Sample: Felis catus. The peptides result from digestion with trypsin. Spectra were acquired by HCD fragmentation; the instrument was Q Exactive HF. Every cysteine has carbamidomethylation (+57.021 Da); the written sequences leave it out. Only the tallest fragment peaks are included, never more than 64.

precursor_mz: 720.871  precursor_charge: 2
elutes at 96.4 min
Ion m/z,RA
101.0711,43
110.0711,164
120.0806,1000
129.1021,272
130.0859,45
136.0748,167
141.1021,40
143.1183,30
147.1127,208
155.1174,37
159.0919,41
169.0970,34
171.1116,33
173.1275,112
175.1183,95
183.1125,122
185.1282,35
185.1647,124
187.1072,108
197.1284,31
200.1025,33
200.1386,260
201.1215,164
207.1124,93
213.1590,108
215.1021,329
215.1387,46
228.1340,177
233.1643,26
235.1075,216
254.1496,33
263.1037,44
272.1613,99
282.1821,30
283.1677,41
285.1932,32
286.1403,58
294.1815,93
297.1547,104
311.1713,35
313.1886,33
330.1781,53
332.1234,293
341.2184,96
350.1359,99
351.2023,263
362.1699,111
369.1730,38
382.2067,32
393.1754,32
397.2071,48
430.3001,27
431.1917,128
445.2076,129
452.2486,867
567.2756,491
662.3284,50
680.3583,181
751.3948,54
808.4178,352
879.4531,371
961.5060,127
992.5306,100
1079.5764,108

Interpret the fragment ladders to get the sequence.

The precursor at m/z 720.871, charge 2+, has a neutral mass of 1439.727 Da.

y ladder, read from the C-terminal end, beginning with water plus a proton (19.018):
y1 147.1127: +128.0949 = K
y2 294.1815: +147.0688 = F
y3 351.2023: +57.0208 = G
y4 452.2486: +101.0463 = T
y5 567.2756: +115.0270 = a mass that would fit D
y6 680.3583: +113.0827 = L/I
y7 751.3948: +71.0365 = A
y8 808.4178: +57.0230 = G
y9 879.4531: +71.0353 = A
y10 992.5306: +113.0775 = L/I
y11 1079.5764: +87.0458 = S
From the last y ion to the whole peptide (MH+): 361.16 = an unread stretch

b ladder as read from the N-terminus, with a proton (1.007) as the base:
b2 215.1021: +214.0948 = possibly D + V (order not shown)
b3 362.1699: +147.0678 = F

Combined: [214.0948 Da]FSLAGAL[115.0270 Da]TGFK. These steps give only the mass of each gap. I and L are not distinguished.

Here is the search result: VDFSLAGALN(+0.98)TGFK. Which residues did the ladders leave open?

VD weighs 214.095, for the gap of 214.0948.
N(+0.98) weighs 115.027, for the gap of 115.0270.
The peptide's calculated mass is 1439.730 Da.

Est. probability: 0.99
Fragment annotation: imm. F 120.0806 | y1-H2O 129.1021 | y1-NH3 130.0859 | y1 147.1127 | internal SL-CO 173.1275 | internal SL-H2O 183.1125 | internal LA 185.1282 | a2 187.1072 | internal AGA 200.1025 | internal SL 201.1215 | internal FS-CO 207.1124 | b2 215.1021 | internal FS 235.1075 | internal SLA-H2O 254.1496 | internal DF 263.1037 | internal SLA 272.1613 | y2 294.1815 | internal LAGA 313.1886 | internal DFS-H2O 332.1234 | internal DFS 350.1359 | y3 351.2023 | b3 362.1699 | b4-H2O 431.1917 | y4 452.2486 | y5 567.2756 | y13-H2O²⁺ 662.3284 | y6 680.3583 | y7 751.3948 | y8 808.4178 | y9 879.4531 | y10 992.5306 | y11 1079.5764